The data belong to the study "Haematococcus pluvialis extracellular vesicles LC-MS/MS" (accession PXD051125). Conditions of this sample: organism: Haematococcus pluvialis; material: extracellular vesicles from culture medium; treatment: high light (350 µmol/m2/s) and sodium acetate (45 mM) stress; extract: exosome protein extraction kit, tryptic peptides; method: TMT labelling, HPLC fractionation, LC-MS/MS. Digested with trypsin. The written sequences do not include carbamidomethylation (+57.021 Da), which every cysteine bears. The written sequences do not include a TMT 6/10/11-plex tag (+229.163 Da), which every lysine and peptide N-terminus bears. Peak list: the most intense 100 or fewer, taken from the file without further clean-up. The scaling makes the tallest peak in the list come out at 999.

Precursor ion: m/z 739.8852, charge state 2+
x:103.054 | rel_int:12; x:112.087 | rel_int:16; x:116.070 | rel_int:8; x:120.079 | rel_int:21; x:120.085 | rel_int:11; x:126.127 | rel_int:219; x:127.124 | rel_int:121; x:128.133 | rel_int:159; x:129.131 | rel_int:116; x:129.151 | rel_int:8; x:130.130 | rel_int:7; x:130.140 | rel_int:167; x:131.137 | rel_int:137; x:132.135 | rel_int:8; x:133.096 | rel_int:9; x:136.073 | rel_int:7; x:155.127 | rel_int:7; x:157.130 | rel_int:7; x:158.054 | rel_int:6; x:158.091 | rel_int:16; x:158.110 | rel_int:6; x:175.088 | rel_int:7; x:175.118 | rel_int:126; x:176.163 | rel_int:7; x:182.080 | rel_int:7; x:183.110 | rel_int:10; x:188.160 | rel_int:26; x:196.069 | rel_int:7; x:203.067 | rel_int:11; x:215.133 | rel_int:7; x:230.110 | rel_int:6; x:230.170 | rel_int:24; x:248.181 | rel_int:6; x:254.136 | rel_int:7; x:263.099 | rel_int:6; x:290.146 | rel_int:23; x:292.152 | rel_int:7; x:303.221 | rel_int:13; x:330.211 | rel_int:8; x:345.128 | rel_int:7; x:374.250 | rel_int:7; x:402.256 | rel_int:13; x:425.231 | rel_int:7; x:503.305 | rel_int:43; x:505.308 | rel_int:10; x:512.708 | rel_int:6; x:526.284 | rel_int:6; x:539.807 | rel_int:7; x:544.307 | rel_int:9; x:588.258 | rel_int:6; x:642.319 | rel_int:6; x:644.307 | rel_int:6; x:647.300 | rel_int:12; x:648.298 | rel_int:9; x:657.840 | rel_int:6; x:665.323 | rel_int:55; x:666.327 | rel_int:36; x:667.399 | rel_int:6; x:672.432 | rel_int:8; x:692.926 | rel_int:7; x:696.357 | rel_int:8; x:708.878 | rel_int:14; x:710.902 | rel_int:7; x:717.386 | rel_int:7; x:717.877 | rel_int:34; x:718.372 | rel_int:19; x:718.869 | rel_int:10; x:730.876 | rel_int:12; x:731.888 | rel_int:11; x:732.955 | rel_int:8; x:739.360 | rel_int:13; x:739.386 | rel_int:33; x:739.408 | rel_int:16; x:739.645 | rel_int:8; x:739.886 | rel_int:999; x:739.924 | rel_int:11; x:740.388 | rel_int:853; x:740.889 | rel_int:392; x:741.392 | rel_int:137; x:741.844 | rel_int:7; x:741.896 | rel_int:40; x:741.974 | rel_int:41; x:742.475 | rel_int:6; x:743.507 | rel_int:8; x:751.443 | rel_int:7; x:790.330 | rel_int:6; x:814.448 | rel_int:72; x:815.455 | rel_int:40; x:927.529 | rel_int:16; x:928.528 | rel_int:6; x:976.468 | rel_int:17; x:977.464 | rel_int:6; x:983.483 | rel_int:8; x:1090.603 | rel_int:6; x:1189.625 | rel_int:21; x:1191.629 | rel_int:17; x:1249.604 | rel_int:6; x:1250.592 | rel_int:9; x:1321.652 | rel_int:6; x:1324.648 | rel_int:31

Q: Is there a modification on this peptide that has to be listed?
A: None to report.

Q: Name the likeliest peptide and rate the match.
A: TATPVDLFDDR
Reliability: 0.99

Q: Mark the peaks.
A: 175.12 is y(1), 290.15 is y(2), 665.32 is y(5), 976.47 is y(8), 402.26 is b(2), 503.31 is b(3), 814.45 is b(6), 927.53 is b(7), 1189.63 is b(9), 158.09 is y(1)-NH3, 303.22 is a(1), 730.88 is parent-H2O(2+), 739.89 is parent(2+), 112.09 is immonium R-NH3, 120.08 is immonium F, 230.17 is intact tag, 126.13 is reporter, 127.12 is reporter, 128.13 is reporter, 129.13 is reporter, 130.13 is reporter, 130.14 is reporter, 131.14 is reporter, 666.33 is y(5) iso1, 740.39 is parent(2+) iso1, 740.89 is parent(2+) iso2, 741.39 is parent(2+) iso3, 815.46 is b(6) iso1, 928.53 is b(7) iso1, 977.46 is y(8) iso1

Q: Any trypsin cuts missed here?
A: Missed sites: 0.